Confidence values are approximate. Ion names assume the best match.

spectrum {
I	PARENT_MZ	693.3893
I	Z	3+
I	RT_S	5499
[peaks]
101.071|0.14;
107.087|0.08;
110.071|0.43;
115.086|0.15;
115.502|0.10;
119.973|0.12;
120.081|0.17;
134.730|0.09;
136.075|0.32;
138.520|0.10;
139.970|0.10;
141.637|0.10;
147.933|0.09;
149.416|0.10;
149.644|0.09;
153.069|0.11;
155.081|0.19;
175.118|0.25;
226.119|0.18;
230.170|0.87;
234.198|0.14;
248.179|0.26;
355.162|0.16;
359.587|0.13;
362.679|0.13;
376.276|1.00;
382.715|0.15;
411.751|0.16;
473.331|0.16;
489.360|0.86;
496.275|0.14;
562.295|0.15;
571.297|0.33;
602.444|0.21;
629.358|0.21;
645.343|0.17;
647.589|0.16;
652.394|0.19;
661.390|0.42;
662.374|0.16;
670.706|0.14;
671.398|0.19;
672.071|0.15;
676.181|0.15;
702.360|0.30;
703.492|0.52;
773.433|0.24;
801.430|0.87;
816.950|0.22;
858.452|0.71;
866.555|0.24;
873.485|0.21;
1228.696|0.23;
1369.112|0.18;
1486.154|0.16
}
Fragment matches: 101.071 = imm Q | 136.075 = imm Y | 155.081 = internal-GP | 226.119 = internal-PQ | 230.170 = tag ion | 355.162 = internal-PQE | 376.276 = y1 | 489.360 = y2 | 602.444 = y3 | 645.343 = b4 | 702.360 = b5 | 703.492 = y4 | 773.433 = a6 | 801.430 = b6 | 858.452 = b7 | 866.555 = y5
Proposed sequence: [+229.1629]-QTGEGVGPQEYTLIK[+229.1629]
Estimated probability: 0.99
Mods: a TMT 6/10/11-plex tag on the N-terminus and a TMT 6/10/11-plex tag on K15
Calculated mass: 2077.1461 Da
Bond coverage: 9 of 14
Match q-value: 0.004
Protein: leucine--tRNA ligase (LARS1, A0ABI7Y1U2)
Protein positions: 254-268

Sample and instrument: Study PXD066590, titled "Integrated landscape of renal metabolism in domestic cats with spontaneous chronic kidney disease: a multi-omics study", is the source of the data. Sample: Felis catus. Recorded for this sample: material: kidney medulla. The peptides come from proteins digested with trypsin. MS/MS acquired on Orbitrap Fusion Lumos.